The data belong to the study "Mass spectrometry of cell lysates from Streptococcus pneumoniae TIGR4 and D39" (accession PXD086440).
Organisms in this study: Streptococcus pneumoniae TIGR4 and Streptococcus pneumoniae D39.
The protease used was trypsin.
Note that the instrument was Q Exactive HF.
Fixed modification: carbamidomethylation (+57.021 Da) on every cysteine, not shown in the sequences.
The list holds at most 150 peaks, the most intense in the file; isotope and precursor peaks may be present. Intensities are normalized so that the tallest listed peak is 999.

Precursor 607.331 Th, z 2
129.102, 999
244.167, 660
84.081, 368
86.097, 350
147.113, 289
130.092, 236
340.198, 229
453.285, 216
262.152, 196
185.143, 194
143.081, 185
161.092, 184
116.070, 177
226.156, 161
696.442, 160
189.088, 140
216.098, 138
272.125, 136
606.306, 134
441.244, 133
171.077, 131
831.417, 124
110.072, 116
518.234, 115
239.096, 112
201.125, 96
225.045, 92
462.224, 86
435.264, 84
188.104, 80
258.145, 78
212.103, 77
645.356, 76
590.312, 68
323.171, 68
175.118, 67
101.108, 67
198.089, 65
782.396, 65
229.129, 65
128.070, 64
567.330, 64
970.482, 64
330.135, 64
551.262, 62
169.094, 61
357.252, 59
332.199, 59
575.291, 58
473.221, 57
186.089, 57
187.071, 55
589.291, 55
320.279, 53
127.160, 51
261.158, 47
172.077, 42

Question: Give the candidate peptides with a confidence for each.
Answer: STTNNPNKLPK
ID confidence: high

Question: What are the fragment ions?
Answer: y1-H2O = 129.102 | y2 = 244.167 | Imm-K-NH3 = 84.081 | Imm-L/I = 86.097 | y1 = 147.113 | internal PNK = 340.198 | internal PNKL = 453.285 | a2 = 161.092 | y2-H2O = 226.156 | y6 = 696.442 | b2 = 189.088 | b3-H2O = 272.125 | b2-H2O = 171.077 | Imm-K = 101.108 | y3 = 357.252

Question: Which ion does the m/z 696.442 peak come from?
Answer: The ion y6 gives the peak at m/z 696.442; it corresponds to the last 6 residues (PNKLPK), charge 1+.

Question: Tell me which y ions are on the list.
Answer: y1, y2, y3 and y6.

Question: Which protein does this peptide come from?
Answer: Cell wall-associated serine protease PrtA (prtA, A0A0H2ZRA8, Streptococcus pneumoniae), residues 2103 to 2113.

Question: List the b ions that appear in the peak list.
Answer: b2.